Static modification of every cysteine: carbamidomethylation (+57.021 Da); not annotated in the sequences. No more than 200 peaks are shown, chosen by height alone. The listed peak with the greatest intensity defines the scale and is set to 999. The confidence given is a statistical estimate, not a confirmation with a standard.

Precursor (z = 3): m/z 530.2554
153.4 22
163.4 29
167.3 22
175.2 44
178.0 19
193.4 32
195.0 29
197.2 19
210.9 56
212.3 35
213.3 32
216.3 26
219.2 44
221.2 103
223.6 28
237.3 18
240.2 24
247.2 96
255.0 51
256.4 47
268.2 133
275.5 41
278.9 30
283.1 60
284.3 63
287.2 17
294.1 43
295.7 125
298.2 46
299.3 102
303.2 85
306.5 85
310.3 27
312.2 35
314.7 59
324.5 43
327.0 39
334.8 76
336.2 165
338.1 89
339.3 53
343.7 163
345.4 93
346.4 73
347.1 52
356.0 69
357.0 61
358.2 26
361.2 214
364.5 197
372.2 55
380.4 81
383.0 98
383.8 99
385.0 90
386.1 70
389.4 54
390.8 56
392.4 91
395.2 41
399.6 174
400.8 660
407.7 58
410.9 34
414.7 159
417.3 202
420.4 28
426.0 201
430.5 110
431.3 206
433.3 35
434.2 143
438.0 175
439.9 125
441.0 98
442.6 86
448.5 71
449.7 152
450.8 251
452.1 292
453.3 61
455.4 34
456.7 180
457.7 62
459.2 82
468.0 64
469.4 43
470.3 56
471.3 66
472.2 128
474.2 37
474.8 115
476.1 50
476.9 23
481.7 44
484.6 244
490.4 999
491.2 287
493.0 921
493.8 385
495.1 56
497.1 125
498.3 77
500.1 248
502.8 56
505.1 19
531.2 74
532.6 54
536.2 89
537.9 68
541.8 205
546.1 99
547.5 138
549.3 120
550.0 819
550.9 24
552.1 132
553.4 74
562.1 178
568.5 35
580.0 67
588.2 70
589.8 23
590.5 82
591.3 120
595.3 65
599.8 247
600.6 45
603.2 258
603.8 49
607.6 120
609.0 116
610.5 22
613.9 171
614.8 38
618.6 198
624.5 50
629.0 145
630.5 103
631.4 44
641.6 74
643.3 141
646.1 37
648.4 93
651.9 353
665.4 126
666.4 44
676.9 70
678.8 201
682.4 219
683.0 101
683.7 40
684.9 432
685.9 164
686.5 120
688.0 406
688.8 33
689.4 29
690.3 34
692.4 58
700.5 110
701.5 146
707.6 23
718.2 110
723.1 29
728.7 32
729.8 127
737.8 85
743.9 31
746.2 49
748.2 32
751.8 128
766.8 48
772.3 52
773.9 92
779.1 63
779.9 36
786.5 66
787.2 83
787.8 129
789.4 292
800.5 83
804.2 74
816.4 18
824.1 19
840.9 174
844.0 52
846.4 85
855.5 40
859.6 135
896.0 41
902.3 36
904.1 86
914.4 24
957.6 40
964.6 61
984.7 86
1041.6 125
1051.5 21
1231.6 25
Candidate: GYPDIGWNPVEGER
Match confidence: secure, 99%
Modified residues: none; Theoretical neutral mass: 1587.7318 Da; Mass error: +7.9 ppm; Bond coverage: 9 of 13; Neutral mass: 1587.744 Da
What each peak is: 175.2: y(1) | 361.2: y(3) | 490.4: y(4) | 686.5: y(6) | 800.5: y(7) | 400.8: y(7) 2+ | 684.9: y(12) 2+ | 221.2: b(2) | 433.3: b(4) | 603.2: b(6) | 789.4: b(7) | 452.1: b(8) 2+ | 550.0: b(10) 2+ | 643.3: b(12) 2+ | 472.2: y(4)-H2O | 491.2: y(4) 13C

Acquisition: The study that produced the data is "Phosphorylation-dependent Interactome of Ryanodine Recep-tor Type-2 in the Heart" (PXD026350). This one is from Mus musculus. The study maps proteins that bind the cardiac ryanodine receptor RyR2 in mouse ventricles and asks how phosphorylation at serine 2814 changes these interactions. Wild-type ventricular lysates were pulled down with anti-RyR2 antibody, IgG isotype control or beads only. Parallel anti-RyR2 pull-downs were done from wild-type, S2814A (non-phosphorylatable) and S2814D (phosphomimetic) knock-in mice. Sample conditions: material: heart ventricle lysate. The digesting enzyme was trypsin. Instrument: LTQ Orbitrap Discovery (fragmentation by CID). Fragments were measured at unit resolution, so match them within 0.5 m/z.